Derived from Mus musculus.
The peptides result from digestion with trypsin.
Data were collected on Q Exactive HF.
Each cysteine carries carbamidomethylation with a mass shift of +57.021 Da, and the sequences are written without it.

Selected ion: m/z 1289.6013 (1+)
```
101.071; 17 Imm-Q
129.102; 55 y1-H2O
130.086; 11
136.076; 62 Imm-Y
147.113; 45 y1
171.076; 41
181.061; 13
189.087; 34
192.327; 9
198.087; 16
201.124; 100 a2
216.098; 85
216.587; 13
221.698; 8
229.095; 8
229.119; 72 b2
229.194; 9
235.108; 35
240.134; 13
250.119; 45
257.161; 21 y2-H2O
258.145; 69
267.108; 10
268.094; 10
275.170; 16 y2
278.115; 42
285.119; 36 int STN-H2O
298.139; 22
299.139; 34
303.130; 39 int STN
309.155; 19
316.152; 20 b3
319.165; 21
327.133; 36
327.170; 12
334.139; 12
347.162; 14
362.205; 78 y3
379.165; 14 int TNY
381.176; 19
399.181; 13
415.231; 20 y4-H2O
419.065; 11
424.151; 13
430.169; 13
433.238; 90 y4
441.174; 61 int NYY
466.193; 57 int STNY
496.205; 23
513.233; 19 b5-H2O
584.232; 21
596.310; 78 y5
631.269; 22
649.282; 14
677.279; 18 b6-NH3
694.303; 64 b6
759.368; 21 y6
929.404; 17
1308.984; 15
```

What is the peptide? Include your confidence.
DISTNYYASQK (confidence 0.99)